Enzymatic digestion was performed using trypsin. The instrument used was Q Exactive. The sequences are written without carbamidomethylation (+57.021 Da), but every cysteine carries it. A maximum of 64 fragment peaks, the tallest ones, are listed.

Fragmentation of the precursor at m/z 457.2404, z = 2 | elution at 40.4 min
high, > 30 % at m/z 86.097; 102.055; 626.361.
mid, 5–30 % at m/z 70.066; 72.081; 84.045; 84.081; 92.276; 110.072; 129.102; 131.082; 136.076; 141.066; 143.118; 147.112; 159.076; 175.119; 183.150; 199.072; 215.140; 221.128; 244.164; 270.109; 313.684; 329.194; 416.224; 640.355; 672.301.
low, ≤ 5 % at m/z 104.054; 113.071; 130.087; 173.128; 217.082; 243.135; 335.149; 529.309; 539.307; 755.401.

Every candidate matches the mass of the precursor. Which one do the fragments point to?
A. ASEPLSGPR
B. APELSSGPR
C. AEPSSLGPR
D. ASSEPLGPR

It's A: ASEPLSGPR.

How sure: confident
Annotated peaks: y1 (175.119), y3 (329.194), y4 (416.224), y5 (529.309), y6 (626.361), y6^2 (313.684), y7 (755.401), b2 (159.076), b2-18 (141.066), b3-18 (270.109), a2 (131.082), int. SE-18 (199.072), int. SE (217.082), Imm-P (70.066), Imm-E-18 (84.045), Imm-L/I (86.097), Imm-E (102.055)